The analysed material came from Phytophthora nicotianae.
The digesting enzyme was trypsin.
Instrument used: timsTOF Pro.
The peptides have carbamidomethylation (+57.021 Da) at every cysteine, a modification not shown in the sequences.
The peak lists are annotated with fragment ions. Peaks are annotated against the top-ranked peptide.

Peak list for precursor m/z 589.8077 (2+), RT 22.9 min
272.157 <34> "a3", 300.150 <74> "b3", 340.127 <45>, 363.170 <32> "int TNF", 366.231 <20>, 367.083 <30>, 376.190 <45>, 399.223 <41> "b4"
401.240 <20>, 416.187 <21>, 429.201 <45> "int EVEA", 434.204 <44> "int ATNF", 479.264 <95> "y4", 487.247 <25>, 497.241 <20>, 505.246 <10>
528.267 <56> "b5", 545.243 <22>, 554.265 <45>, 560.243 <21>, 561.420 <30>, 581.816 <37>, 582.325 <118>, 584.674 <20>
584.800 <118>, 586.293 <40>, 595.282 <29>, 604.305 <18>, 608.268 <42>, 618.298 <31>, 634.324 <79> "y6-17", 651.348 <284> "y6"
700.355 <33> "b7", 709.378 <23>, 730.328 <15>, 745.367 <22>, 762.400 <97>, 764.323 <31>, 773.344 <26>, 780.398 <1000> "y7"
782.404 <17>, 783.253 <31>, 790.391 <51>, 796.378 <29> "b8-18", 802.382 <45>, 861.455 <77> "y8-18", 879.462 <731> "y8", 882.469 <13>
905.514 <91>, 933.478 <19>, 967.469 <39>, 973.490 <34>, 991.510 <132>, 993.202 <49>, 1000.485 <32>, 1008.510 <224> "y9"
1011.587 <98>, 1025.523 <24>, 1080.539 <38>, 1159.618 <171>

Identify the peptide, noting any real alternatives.
GLEVEATNFAK (near certain)

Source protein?
Trifunctional enzyme subunit alpha, mitochondrial (AM587_10008513, A0A0W8CJ65), residues 298 to 308 (shared; other genes: 2).